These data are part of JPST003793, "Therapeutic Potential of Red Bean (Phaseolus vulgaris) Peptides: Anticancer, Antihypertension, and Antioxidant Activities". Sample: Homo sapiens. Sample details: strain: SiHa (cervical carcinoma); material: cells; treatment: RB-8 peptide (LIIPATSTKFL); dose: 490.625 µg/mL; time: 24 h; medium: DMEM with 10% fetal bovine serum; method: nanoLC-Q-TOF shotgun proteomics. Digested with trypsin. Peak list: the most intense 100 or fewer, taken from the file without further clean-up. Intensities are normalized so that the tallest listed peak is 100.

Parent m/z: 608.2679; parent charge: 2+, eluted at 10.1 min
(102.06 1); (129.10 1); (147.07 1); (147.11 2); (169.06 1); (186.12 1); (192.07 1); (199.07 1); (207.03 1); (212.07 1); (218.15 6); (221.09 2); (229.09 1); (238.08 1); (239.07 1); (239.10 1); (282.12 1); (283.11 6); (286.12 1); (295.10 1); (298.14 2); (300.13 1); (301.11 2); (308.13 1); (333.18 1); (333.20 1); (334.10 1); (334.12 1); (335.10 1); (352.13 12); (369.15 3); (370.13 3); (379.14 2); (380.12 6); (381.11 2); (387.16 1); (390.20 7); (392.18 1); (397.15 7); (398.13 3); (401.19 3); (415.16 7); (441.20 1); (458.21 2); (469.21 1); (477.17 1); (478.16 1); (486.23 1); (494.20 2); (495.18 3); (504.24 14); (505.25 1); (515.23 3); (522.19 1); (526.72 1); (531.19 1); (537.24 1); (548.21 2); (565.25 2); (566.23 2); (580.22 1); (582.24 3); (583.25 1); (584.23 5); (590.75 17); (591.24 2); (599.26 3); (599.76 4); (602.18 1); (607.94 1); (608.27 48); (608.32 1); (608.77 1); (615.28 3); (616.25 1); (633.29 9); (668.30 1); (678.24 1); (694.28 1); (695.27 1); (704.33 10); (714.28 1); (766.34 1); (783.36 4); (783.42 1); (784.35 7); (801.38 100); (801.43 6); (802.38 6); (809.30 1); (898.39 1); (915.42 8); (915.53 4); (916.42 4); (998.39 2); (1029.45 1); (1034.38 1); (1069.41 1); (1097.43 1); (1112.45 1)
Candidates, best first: {"EGNNPAENGDAK": 0.99}
Chemical formula: C47H74N16O22; Calculated mass: 1214.5164 Da; Precursor error: +4.0 ppm; Share of listed intensity explained: 76%; Cleavages seen: 10 of 11; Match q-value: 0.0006; From protein: Non-histone chromosomal protein HMG-17 (HMGN2, P05204); Protein positions: 65-76; Neutral mass: 1214.521 Da
Assignments: y1 (147.11) | b2-H2O (169.06) | y2 (218.15) | internal-NN (229.09) | b3-H2O (283.11) | internal-PAE (298.14) | b3 (301.11) | y3 (333.18) | y4 (390.20) | y8-H2O++ (392.18) | b4-H2O (397.15) | b4-NH3 (398.13) | y8++ (401.19) | b4 (415.16) | y9++ (458.21) | internal-PAENG (469.21) | y5-H2O (486.23) | b5-H2O (494.20) | b5-NH3 (495.18) | y5 (504.24) | y10++ (515.23) | b6-H2O (565.25) | b6-NH3 (566.23) | b6 (583.25) | internal-PAENGD (584.23) | p-H2O++ (599.26) | p-NH3++ (599.76) | p++ (608.27) | p++ isotope (608.77) | y6-H2O (615.28) | y6-NH3 (616.25) | y6 (633.29) | b7-H2O (694.28) | b7-NH3 (695.27) | y7 (704.33) | y8-H2O (783.36) | y8-NH3 (784.35) | y8 (801.38) | y8 isotope (802.38) | b8-NH3 (809.30) | y9-NH3 (898.39) | y9 (915.42) | y9 isotope (916.42) | b10 (998.39) | y10 (1029.45) | b11 (1069.41)